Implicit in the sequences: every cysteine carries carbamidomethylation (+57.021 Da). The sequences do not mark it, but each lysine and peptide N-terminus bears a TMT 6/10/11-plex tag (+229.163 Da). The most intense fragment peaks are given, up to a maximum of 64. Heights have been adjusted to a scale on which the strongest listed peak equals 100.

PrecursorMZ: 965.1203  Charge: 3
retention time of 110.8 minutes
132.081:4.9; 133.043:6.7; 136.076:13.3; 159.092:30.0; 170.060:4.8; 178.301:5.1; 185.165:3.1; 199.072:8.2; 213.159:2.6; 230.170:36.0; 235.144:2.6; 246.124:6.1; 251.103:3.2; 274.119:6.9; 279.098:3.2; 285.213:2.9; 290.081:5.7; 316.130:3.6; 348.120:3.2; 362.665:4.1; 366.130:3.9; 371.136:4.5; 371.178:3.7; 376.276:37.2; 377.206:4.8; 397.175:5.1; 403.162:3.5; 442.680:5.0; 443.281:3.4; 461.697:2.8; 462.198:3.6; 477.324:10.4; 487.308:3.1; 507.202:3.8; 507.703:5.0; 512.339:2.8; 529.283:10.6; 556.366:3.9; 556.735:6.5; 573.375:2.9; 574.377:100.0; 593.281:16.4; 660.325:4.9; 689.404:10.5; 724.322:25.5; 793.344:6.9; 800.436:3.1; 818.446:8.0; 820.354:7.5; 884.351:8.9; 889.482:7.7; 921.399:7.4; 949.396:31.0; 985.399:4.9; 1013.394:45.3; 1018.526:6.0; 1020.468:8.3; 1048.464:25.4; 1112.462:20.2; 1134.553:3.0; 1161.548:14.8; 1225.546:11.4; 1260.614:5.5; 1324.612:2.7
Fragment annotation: 133.04 is Imm-C(cam); 136.08 is Imm-Y; 159.09 is Imm-W; 185.17 is int VL-28; 213.16 is int VL; 230.17 is cleaved tag; 246.12 is int SW-28; 251.10 is int YD-28; 274.12 is int SW; 279.10 is int YD; 290.08 is int CE; 316.13 is int WE; 348.12 is int SEM; 366.13 is int YDS; 376.28 is y1; 377.21 is b1; 403.16 is int SWE; 477.32 is y2; 529.28 is b3-64; 556.37 is y3-18; 574.38 is y3; 593.28 is b3; 660.33 is b4-64; 689.40 is y4; 724.32 is b4; 800.44 is y5-18; 818.45 is y5; 820.35 is b5-64; 884.35 is b5; 889.48 is y6; 949.40 is b6-64; 985.40 is a6; 1013.39 is b6; 1018.53 is y7; 1048.46 is b7-64; 1112.46 is b7; 1161.55 is b8-64; 1225.55 is b8; 1260.61 is b9-64; 1324.61 is b9
Best match: M(ox)SEMCEVLVYDSWEAEDPTK 99%
PTMs: oxidation on M1
Formula: C119[13C]8H195N25[15N]2O43S3
Monoisotopic mass: 2892.3273 Da
Explained intensity: 83%
Backbone bonds with an ion: 15 of 19
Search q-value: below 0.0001
From protein: NADH dehydrogenase [ubiquinone] 1 alpha subcomplex subunit 10, mitochondrial (Ndufa10, Q99LC3)
Protein positions: 249-268
Neutral mass: 2892.339 Da
Order taken from the database: S2-E3, Y10-W13

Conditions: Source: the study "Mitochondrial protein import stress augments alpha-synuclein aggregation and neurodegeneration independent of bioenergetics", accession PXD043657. Sampled organism(s): Mus musculus. Experimental condition: material: spinal cord, Triton X-100 insoluble fraction; extract: 0.5% Triton X-100 insoluble fraction. Proteolysis was carried out with trypsin. Spectrometer: Orbitrap Fusion Lumos.